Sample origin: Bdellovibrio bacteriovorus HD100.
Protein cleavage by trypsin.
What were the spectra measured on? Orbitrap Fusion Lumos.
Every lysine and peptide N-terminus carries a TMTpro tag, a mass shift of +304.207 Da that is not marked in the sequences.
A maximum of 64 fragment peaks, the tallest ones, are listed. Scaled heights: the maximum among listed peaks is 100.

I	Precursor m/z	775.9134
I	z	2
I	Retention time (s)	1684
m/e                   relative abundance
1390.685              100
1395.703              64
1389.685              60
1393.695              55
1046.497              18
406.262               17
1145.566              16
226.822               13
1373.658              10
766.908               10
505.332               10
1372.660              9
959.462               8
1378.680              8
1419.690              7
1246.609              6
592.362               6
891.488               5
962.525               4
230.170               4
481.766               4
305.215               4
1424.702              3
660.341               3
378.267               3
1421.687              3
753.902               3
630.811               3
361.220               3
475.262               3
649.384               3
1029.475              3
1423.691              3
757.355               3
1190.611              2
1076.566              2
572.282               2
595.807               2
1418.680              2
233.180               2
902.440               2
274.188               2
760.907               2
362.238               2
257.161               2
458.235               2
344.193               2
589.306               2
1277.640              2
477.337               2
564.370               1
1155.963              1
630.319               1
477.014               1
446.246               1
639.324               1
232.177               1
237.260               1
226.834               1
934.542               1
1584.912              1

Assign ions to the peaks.
y10	1046.497
b1	406.262
y11	1145.566
precursor-H2O++	766.908
b2	505.332
y9	959.462
b3	592.362
b6	891.488
b7	962.525
cleaved tag	305.215
y6	660.341
a1	378.267
y3	361.220
y4	475.262
b4	649.384
y10-NH3	1029.475
y7-NH3	757.355
b9	1190.611
b8	1076.566
y5-NH3	572.282
y8	902.440
y2	274.188
y2-NH3	257.161
y4-NH3	458.235
y3-NH3	344.193
y5	589.306
b10	1277.640
a2	477.337
a3	564.370

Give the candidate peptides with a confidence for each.
TVSGQNANNSVR
Estimated confidence: firm
Not ruled out: none found